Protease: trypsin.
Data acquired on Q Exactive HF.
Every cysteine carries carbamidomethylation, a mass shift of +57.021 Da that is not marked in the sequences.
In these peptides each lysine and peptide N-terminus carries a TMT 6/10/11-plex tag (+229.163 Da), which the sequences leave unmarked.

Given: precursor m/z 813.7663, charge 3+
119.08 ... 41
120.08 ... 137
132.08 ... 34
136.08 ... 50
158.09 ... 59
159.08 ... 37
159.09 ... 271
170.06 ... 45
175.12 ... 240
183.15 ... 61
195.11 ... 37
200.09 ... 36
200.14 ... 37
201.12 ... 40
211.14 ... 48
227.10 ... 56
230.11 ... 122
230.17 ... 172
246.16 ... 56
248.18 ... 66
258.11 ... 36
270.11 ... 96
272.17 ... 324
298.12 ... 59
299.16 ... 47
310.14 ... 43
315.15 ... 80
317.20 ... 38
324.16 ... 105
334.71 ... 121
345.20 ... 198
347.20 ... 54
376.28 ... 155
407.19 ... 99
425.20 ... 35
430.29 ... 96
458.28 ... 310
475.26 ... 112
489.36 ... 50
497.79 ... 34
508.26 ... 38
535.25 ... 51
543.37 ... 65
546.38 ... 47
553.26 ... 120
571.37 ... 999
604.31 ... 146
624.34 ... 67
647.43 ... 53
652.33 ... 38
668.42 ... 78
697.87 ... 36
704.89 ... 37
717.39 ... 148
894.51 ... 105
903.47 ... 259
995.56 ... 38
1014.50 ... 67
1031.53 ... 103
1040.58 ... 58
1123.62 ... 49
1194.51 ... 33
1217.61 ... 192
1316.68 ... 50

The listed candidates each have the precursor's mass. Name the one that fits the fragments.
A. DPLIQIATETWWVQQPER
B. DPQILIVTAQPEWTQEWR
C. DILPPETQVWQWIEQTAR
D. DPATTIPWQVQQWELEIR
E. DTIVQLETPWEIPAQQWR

C, that is, DILPPETQVWQWIEQTAR.

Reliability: near certain
Labelled peaks: y1-NH3 = 158.09, W immonium = 159.09, y1 = 175.12, int. LP-CO = 183.15, int. PP = 195.11, int. LP = 211.14, int. PE = 227.10, int. TQ = 230.11, cleaved tag = 230.17, y2 = 246.16, int. EQ = 258.11, int. WQ = 315.15, a1 = 317.20, int. PPE = 324.16, b1 = 345.20, y3 = 347.20, int. PPET = 425.20, a2 = 430.29, b2 = 458.28, y4 = 475.26, a3 = 543.37, int. PPETQ = 553.26, b3 = 571.37, y5 = 604.31, int. PPETQV = 652.33, b4 = 668.42, y6 = 717.39, b6 = 894.51, y7 = 903.47, b7 = 995.56, y8-NH3 = 1014.50, y8 = 1031.53, b8 = 1123.62, y9 = 1217.61, y10 = 1316.68